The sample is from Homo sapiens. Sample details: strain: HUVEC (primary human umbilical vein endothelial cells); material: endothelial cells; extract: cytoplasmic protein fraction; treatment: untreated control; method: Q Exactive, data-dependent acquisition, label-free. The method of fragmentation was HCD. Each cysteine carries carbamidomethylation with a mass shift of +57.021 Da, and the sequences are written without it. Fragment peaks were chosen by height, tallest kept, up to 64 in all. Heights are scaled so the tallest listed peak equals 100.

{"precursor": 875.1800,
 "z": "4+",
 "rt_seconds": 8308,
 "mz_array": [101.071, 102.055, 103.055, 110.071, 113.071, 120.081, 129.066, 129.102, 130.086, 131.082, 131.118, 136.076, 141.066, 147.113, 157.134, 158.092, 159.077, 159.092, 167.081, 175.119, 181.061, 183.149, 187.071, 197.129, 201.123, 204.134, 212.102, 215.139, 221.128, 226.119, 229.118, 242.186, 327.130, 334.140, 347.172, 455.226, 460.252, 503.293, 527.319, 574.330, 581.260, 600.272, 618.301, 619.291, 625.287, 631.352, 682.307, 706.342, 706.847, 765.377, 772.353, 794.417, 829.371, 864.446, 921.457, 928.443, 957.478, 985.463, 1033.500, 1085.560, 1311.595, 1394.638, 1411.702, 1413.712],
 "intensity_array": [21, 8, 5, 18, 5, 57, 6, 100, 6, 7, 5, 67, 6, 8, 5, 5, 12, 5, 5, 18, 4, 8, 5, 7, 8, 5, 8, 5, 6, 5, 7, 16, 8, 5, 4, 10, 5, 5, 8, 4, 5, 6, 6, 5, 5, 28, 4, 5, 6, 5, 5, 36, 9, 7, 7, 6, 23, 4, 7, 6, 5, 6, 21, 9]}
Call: ASQNSFRIEYDTFGELKVPNDKYYGAQTVR isolated at M+1
Assignment confidence: 50%
Alternatives: ASQNSFRIEYDTFGELKVPN[Deamidated]DKYYGAQTVR (30%); ASQN[Deamidated]SFRIEYDTFGELKVPNDKYYGAQTVR (5%); something else (15%)
Source protein: Fumarate hydratase, mitochondrial (FH, P07954)
Position in protein: 45-74
Taxon: Homo sapiens
Observed mass: 3496.691 Da (M+1 peak)
Fragment matches under the best match:
immonium Q: 101.071
immonium E: 102.055
immonium F: 120.081
internal-GA: 129.066
a2: 131.082
immonium Y: 136.076
b2-H2O: 141.066
y1-NH3: 158.092
b2: 159.077
y1: 175.119
internal-GE: 187.071
internal-VP: 197.129
internal-TV: 201.123
internal-PN: 212.102
internal-LK: 242.186
internal-PND: 327.130
internal-FGE: 334.140
internal-KYY: 455.226
y4: 503.293
y5: 574.330
y6: 631.352
y7: 794.417
y8: 957.478
b17-NH3^2+: 985.463
b9: 1033.500
b11: 1311.595
b12-H2O: 1394.638
y12: 1411.702